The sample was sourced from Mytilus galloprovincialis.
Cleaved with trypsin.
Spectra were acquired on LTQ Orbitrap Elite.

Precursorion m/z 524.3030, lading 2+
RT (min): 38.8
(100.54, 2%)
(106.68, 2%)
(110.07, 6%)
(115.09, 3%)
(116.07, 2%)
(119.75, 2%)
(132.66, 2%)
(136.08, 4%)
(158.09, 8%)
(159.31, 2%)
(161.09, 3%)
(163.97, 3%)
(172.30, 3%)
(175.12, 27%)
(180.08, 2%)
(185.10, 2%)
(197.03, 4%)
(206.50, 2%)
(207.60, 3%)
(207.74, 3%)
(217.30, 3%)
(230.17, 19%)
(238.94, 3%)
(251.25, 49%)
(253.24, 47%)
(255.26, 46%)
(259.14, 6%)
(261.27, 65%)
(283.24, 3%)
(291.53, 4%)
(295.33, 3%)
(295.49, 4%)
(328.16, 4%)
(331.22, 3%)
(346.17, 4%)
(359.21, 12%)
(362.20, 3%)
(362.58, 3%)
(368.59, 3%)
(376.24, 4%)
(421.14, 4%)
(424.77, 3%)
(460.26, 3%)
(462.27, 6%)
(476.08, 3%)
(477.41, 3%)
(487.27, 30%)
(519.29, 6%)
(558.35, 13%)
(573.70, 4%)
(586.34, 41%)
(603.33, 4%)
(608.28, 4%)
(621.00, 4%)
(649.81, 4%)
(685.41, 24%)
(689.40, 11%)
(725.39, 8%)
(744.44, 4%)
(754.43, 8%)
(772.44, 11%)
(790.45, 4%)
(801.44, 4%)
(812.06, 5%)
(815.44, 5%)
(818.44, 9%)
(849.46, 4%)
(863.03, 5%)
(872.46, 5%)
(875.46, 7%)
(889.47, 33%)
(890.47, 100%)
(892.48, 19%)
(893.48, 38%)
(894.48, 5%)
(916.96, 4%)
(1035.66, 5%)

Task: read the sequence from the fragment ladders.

Precursor at m/z 524.3030 and 2+, hence neutral mass 1046.591 Da.

Beginning at water plus a proton (19.018), read the y ions from the C-terminus:
y1 175.12: +156.10 = R
y? 462.27: +287.15 = tentatively M + R, order unknown
y? 689.40: +227.13 = tentatively A + R, or L/I + N, or Q + V, order unknown
Last y ion to MH+: 358.20 = E with the terminal +229.16

Reading the b ions from the N-terminus, with a proton (1.007) as the start:
b1 359.21: +358.20 = E with the terminal +229.16
b2 487.27: +128.06 = Q
b3 586.34: +99.07 = V
b4 685.41: +99.07 = V
b5 772.44: +87.03 = S
Subtracting water and the last b ion from MH+: 257.15 = tentatively R + T, order unknown

Between the cleavages of b 772.44 and y 175.12, by the precursor mass: 101.05 = T

Calculated mass 1046.592 Da; matched peptide (tmt)-EQVVSTR.

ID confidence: probable
Interpreted peaks: 586.34 b3, 487.27 b2, 175.12 y1, 685.41 b4, 230.17 tag ion, 558.35 a3, 359.21 b1, 689.40 y6, 772.44 b5, 754.43 b5-H2O, 158.09 y1-NH3, 462.27 y4, 259.14 y2-NH3, 744.44 a5, 346.17 y3-NH3, 331.22 a1